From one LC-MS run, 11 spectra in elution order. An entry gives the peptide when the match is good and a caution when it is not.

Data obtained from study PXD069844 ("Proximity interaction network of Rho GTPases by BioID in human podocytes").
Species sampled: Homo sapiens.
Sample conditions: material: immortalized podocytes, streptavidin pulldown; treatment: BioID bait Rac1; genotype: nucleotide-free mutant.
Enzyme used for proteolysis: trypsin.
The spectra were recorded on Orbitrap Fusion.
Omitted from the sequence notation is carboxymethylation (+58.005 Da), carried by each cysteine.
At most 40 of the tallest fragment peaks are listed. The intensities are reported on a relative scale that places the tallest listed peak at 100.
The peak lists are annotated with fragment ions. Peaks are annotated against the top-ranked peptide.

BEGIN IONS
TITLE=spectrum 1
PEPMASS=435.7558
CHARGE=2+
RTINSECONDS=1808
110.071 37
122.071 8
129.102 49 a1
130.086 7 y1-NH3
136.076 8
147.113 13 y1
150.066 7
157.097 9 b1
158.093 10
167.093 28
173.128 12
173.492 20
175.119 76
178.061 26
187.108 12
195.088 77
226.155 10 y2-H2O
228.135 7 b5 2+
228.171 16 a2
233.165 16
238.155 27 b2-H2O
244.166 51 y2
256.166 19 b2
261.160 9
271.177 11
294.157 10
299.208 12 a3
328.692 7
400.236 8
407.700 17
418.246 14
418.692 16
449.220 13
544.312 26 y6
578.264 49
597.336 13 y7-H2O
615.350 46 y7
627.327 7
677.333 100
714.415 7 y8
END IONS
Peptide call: (fo)-KVAGAATPK 75% or K(fo)VAGAATPK 15%

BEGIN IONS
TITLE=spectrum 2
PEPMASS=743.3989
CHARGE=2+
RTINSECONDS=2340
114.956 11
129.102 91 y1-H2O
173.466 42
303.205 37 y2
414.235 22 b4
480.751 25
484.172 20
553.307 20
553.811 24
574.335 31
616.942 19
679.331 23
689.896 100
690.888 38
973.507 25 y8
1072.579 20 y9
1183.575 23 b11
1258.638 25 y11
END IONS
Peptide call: VKDAVEQQGEVK(fo)K 40% or another sequence or form 60%

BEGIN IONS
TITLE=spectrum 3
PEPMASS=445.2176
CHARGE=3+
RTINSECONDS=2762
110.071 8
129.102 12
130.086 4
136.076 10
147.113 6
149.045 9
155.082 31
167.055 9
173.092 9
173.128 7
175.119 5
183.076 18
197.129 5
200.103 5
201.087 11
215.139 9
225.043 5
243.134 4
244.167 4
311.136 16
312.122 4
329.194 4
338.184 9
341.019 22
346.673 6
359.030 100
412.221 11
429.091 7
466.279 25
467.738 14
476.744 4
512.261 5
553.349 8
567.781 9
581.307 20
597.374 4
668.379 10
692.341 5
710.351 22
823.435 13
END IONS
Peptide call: no reliable match

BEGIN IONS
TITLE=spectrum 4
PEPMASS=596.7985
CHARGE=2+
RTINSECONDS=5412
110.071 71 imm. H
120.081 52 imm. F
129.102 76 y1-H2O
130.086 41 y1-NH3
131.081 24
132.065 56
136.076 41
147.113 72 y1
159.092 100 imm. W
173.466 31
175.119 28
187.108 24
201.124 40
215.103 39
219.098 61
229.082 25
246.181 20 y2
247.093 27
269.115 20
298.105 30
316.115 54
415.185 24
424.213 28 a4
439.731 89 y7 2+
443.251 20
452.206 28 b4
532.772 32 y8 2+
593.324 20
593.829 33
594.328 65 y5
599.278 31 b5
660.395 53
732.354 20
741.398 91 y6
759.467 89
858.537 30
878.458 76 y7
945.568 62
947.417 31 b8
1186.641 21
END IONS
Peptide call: GAWHFSFNVK 99%

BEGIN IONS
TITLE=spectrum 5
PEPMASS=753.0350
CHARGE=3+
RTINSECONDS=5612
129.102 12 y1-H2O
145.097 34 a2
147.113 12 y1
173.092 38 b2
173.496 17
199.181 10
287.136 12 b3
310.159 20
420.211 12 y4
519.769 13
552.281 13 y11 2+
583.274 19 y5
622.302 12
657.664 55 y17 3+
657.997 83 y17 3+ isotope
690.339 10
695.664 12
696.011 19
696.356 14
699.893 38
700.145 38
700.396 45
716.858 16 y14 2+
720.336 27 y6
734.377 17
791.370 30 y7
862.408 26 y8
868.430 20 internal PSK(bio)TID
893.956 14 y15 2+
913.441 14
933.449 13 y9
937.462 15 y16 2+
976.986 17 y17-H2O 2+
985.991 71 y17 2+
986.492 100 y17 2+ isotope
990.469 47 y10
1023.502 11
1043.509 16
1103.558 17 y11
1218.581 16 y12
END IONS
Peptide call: TANPSK(bio)TIDLGAAAHYTGDK 90%

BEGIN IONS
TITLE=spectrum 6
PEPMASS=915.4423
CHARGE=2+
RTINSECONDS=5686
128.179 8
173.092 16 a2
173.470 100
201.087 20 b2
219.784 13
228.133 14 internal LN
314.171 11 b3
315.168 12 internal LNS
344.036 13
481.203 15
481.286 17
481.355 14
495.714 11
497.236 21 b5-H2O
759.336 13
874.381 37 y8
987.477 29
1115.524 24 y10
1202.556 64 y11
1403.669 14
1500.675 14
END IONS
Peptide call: EALNSLSQLSYSTSS(fo)SK 5% or EALNSLSQLSYSTSSS(fo)K 5% or EALNSLSQLSYS(fo)TSSSK 5% or EALNSLSQLSYSTS(fo)SSK 5% or another sequence or form 80%

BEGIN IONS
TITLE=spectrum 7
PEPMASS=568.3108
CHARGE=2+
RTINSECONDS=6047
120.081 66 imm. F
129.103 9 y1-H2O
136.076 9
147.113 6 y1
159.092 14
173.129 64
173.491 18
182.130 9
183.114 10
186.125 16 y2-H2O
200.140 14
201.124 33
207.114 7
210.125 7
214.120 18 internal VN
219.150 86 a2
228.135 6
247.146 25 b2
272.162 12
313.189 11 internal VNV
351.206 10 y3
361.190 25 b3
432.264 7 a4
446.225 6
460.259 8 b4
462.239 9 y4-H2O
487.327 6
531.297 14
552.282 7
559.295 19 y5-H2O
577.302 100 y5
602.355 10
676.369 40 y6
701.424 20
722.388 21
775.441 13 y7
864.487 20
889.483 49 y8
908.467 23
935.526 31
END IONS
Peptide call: FVNVVPT(fo)FGK 90%

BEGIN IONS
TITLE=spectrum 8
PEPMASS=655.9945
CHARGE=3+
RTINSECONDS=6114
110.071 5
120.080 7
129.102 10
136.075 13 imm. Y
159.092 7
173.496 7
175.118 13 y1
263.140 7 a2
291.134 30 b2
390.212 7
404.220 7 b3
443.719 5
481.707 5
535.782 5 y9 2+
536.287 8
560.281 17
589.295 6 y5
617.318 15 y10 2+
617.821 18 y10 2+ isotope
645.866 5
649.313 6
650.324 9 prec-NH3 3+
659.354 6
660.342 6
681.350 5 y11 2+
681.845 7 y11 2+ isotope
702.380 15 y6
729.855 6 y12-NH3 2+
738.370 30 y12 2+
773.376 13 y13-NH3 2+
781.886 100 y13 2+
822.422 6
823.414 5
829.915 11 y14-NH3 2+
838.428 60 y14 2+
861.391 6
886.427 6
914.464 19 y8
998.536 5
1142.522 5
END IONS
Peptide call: (fo)-YVLSNQYRPDISPTER 80% or another sequence or form 20%

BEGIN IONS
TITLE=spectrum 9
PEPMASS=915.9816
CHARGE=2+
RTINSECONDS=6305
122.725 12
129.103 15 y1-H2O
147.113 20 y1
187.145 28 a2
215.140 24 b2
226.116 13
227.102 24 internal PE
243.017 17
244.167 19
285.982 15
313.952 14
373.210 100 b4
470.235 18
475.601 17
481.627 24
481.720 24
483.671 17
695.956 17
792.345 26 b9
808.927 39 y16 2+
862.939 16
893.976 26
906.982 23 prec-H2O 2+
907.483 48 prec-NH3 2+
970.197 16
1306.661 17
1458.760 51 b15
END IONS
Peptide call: TLASAGGPDNLVLLNPEK with a sodium ion in place of a proton (+21.982 Da); the site is not settled 40% or another sequence or form 60%

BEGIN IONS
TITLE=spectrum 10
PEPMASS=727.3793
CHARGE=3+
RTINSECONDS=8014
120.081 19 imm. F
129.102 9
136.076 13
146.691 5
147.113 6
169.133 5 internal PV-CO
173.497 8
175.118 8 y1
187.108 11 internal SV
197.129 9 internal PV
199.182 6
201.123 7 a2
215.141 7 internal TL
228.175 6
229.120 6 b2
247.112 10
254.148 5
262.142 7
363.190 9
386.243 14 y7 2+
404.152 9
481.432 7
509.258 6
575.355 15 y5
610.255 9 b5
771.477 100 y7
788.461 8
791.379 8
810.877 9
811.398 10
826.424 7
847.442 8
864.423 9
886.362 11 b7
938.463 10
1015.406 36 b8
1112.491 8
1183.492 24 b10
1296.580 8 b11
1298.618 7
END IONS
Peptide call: VEHES(fo)FEEPALIPVTLSVR 80% or (fo)-VEHESFEEPALIPVTLSVR 5% or another sequence or form 15%

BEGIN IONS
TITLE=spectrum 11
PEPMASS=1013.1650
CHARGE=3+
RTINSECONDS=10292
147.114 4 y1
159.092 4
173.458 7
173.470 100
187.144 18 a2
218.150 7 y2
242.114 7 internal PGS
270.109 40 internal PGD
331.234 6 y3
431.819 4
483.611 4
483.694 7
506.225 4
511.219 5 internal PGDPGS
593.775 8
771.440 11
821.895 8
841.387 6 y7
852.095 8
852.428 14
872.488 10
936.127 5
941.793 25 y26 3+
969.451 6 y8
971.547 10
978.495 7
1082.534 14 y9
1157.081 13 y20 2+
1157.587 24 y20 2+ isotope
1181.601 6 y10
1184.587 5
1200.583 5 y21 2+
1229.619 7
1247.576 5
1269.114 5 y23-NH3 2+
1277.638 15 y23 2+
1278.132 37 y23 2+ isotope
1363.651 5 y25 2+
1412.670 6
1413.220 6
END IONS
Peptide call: TLPGDPGSPTDVQLVTQQVIQCAYDIAK with a sodium ion in place of a proton (+21.982 Da); the site is not settled 40% or another sequence or form 60%